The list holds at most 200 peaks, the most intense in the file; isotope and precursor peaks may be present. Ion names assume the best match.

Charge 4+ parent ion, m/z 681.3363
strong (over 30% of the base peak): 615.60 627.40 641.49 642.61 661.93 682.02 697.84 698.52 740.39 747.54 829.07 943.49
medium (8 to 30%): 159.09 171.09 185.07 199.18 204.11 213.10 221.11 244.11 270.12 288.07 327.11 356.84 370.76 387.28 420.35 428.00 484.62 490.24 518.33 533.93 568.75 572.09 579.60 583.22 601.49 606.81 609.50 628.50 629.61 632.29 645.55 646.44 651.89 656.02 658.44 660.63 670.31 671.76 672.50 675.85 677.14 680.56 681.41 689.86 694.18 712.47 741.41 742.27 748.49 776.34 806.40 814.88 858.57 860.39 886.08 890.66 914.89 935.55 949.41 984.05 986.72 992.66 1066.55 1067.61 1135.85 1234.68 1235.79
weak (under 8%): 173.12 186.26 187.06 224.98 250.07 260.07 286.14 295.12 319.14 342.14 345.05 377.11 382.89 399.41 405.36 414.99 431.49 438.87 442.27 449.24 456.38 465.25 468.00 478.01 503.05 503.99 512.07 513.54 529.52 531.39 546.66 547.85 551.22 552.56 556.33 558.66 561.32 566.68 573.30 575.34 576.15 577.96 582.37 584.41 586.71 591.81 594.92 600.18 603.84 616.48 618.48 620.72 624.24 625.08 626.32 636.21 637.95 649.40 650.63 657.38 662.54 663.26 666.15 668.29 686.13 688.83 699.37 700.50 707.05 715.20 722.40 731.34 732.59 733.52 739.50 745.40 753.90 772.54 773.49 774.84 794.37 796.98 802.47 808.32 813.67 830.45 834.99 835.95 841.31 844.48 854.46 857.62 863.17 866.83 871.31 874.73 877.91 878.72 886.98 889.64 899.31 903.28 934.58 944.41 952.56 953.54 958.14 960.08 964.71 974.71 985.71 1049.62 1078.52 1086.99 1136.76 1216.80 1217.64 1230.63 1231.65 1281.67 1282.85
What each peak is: {"204.11": "y2", "319.14": "y3", "342.14": "b3", "370.76": "b7++", "420.35": "y4", "533.93": "b10++", "551.22": "y5", "615.60": "b11++", "627.40": "b6", "628.50": "b6 isotope", "641.49": "y12++", "661.93": "y18+++", "677.14": "precursor-H2O++++", "697.84": "y13++", "712.47": "b13-H2O++ or a7", "740.39": "b7", "741.41": "b7 isotope", "747.54": "y14++", "808.32": "y8", "829.07": "y15++", "886.08": "y16++", "943.49": "y17++", "952.56": "b9", "1066.55": "b10", "1067.61": "b10 isotope", "1281.67": "y12"}
Peptide matches:
1. ANRLGDLPDNYVLPYRGDAAMTDGK - 99%
PTMs: none
Error: -0.7 ppm
Cleavages seen: 14 of 24
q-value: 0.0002
Source protein: Glucanase (cel9Q, Q0PRN4)
Organism: Ruminiclostridium cellulolyticum
Observed mass: 2721.316 Da
Residues the ladder does not order: A1-R3, L4-D6, P14-G17, D18-A20, G24-K25

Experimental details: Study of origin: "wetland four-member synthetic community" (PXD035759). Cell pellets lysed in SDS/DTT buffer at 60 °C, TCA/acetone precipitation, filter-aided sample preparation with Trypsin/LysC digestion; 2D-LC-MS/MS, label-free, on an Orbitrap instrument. Experimental condition: organism: Ruminiclostridium cellulolyticum + Desulfovibrio vulgaris + Methanospirillum hungatei + Methanosaeta concilii; strain: H10 + Hildenborough + JF-1 + GP6; material: cells (quad-culture cell pellet); medium: modified VM medium with 10 g/L cellulose. The proteins were cleaved with trypsin. MS instrument: LTQ Orbitrap Elite | fragmentation: HCD. Fragment m/z values are accurate only to about 0.5.